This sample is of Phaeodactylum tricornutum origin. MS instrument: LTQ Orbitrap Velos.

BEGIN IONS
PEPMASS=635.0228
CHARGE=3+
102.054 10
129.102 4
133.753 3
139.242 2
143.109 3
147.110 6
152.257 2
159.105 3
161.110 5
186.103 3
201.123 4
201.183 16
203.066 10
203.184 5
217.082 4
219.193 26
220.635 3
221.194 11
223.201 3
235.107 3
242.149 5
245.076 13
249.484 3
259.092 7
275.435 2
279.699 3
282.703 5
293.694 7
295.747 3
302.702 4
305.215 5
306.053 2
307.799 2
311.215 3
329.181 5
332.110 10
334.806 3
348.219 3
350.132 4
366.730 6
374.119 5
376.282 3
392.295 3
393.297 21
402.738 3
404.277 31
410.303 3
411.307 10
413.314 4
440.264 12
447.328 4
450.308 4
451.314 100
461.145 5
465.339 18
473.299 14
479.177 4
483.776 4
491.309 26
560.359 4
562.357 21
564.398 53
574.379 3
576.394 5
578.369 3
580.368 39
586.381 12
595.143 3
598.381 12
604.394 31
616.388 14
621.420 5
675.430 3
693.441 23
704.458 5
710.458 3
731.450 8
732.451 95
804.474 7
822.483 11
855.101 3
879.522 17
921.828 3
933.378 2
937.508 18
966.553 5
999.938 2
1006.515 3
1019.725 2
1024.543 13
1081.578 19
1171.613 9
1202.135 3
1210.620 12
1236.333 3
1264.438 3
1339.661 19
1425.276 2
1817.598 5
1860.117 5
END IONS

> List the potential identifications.
[iTRAQ8plex]-VSLQFSDEEIK[iTRAQ8plex]
Match probability: 99%

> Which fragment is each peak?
{"451.31": "y1+", "732.45": "b4+", "564.40": "y2+", "604.39": "b3+", "404.28": "b1+", "491.31": "b2+", "693.44": "y3+", "1339.66": "b9+", "1081.58": "b7+", "937.51": "y5+", "879.52": "b5+", "473.30": "b2-H2O+", "1024.54": "y6+", "245.08": "internal DE", "1210.62": "b8+", "586.38": "b3-H2O+", "822.48": "y4+", "102.05": "imm E", "332.11": "internal SDE", "203.07": "internal SD", "1171.61": "y7+", "804.47": "y4-H2O+", "259.09": "internal EE", "966.55": "b6+", "374.12": "internal DEE", "576.39": "a3+", "329.18": "internal SLQ", "305.22": "whole tag", "461.15": "internal SDEE", "282.70": "y2++", "242.15": "internal LQ", "704.46": "a4+", "350.13": "internal FSD", "479.18": "internal FSDE", "201.12": "internal SL", "217.08": "internal DE-CO", "235.11": "internal FS", "675.43": "y3-H2O+", "376.28": "a1+", "402.74": "y4-H2O++"}